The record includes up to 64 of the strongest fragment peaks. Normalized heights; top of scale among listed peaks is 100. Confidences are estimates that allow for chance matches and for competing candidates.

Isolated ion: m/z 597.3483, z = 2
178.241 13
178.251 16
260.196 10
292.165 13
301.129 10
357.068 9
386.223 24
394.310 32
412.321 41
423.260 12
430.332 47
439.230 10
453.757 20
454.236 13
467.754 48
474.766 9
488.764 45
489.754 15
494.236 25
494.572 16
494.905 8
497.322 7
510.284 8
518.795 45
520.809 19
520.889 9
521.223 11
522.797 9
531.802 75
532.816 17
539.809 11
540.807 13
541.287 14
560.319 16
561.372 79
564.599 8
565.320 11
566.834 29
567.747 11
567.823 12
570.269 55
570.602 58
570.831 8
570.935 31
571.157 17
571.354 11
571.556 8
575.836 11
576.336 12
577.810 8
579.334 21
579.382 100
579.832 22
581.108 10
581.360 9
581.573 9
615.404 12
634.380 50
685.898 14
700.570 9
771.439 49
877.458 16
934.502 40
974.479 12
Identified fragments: 260.20 (y(2) +KL), 423.26 (y(3) +Y), 560.32 (y(4) +H), 540.81 (y(8)²⁺), 497.32 (b(4)), 634.38 (b(5) +H), 771.44 (b(6) +H), 386.22 (b(6)²⁺), 934.50 (b(7) +Y), 467.75 (b(7)²⁺), 531.80 (b(8)²⁺ +K), 522.80 (b(8)-H2O²⁺)
Peptide: IRNLHHYKL
Est. probability: 99%
Modified residues: none | Theoretical neutral mass: 1192.6829 Da | Intensity explained: 25% | Cleavages seen: 6 of 8 | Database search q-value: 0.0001 | Measured neutral mass: 1192.682 Da | Order taken from the database: R2-L4

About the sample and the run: Species of origin: Homo sapiens. The sample: material: CD34-enriched hematopoietic progenitor cells from mobilized blood; clinical group: benign (no hematological malignancy); extract: HLA class I peptides (W6/32 immunoaffinity); method: nano-LC-MS/MS, Orbitrap Fusion Lumos, CID, positive. Which protease was used? None; the peptides were measured undigested. Ions fragmented via CID.